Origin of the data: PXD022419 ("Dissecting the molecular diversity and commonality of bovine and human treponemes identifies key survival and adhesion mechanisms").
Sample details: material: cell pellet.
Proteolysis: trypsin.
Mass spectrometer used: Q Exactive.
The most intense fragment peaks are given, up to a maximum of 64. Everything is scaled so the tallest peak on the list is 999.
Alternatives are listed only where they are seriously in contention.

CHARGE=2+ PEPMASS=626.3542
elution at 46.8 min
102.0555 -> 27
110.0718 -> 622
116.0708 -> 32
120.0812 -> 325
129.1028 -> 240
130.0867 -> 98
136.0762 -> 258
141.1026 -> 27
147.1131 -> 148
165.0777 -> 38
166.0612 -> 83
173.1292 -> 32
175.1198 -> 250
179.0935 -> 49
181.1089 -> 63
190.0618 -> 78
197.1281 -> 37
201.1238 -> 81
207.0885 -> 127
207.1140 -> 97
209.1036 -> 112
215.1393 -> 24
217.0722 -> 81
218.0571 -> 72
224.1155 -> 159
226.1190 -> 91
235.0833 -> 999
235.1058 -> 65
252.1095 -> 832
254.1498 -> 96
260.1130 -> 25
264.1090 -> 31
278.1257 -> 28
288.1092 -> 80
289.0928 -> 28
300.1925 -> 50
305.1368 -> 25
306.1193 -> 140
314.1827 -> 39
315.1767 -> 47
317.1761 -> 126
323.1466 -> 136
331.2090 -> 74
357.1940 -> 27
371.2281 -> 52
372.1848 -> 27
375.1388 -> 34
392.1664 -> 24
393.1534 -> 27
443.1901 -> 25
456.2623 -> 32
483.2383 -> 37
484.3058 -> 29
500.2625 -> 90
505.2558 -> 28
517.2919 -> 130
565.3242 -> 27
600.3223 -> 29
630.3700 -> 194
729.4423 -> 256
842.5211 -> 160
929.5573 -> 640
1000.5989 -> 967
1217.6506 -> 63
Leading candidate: NHASIVLWGVR (confidence 99%)
Mods: none | Precursor error: +4.4 ppm | Explained intensity: 70% | Backbone bonds with an ion: 8 of 10 | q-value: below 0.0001 | From protein: Beta-galactosidase (lacZ, A0A0B7GXG2) | Protein positions: 383-393 | Observed mass: 1250.694 Da | Order not shown by the fragments: N1-H2, G9-V10
Peak identities: 175.1198 y(1) | 331.2090 y(3) | 517.2919 y(4) | 630.3700 y(5) | 729.4423 y(6) | 842.5211 y(7) | 929.5573 y(8) | 1000.5989 y(9) | 252.1095 b(2) | 323.1466 b(3) | 314.1827 y(3)-NH3 | 500.2625 y(4)-NH3 | 235.0833 b(2)-NH3 | 305.1368 b(3)-H2O | 306.1193 b(3)-NH3 | 392.1664 b(4)-H2O | 393.1534 b(4)-NH3 | 505.2558 b(5)-H2O | 224.1155 a(2) | 173.1292 internal-SI-CO | 181.1089 internal-HA-CO | 201.1238 internal-SI | 209.1036 internal-HA | 300.1925 internal-SIV | 357.1940 internal-LWG | 371.2281 internal-ASIV | 456.2623 internal-VLWG | 110.0718 imm(H)